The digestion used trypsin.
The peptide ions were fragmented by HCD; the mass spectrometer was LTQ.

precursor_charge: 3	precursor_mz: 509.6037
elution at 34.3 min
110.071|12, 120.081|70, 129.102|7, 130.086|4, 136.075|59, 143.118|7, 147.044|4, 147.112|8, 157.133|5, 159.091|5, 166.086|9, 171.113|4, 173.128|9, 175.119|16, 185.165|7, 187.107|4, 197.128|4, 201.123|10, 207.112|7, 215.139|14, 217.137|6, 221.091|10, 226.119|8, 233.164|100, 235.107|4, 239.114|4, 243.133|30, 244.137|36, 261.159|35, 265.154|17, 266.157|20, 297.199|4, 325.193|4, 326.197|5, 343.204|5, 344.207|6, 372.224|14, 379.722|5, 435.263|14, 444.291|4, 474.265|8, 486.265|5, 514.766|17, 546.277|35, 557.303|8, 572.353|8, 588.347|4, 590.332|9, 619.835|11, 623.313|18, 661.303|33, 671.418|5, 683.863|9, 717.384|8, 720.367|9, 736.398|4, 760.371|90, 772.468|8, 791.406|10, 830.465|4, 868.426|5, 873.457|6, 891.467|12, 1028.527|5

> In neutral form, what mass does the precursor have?
That works out to 1525.789 Da: (m/z − 1.00728) × 3.

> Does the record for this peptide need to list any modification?
The answer is no.

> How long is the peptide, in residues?
It has 14 residues.

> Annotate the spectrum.
y1+: 147.11
y3+: 372.22
y4+: 486.27
y5+: 557.30
y6+: 720.37
y7+: 791.41
b2+: 239.11
b6+: 623.31
b7+: 736.40
y1-H2O+: 129.10
y1-NH3+: 130.09
immonium H: 110.07
immonium Y: 136.08

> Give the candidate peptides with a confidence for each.
HTAAELLAYANPQK, probability 99%
Further peaks fit a co-eluting peptide: FPTVQGIVR [z=2] - y1+ 175.12, y4+ 444.29, y5+ 572.35, y6+ 671.42, y7+ 772.47